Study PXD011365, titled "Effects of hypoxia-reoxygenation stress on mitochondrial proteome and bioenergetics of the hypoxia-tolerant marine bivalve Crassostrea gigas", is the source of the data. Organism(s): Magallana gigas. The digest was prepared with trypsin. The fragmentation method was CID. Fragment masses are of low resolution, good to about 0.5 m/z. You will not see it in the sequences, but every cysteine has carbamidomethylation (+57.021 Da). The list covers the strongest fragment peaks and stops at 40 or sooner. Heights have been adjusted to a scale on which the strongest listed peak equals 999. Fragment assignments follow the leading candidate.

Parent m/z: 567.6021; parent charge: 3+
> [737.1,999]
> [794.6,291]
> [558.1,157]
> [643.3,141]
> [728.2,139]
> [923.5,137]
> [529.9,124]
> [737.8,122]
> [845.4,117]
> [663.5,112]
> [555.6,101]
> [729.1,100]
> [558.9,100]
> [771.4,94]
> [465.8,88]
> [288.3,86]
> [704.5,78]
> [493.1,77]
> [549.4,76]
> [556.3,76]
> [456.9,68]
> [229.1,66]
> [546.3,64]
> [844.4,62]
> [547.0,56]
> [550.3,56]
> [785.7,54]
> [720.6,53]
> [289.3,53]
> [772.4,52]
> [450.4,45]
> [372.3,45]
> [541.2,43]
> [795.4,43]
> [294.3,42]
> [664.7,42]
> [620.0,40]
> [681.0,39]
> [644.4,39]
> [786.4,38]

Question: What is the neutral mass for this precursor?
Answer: From (m/z − 1.00728) × 3 we get 1699.784 Da.

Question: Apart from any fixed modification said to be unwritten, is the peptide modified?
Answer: No, none.

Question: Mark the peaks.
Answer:
294.3: y2
643.3: y5
771.4: y6
450.4: y7++
620.0: y10++
663.5: y11++
737.1: y12++
794.6: y13++
229.1: b2
465.8: b8++
529.9: b9++
558.1: b10++
704.5: b12++
644.4: y5 M+1
772.4: y6 M+1

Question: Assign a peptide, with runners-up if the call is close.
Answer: LDFSHTTQQGYEFK (confident, 99%)

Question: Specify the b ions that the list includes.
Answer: b2, b8, b9, b10 and b12.

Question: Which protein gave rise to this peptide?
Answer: Deleted in malignant brain tumors 1 protein (A0A8W8NNA0), residues 644 to 657; number of other genes with the same peptide: 2.

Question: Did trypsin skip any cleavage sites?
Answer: No missed sites.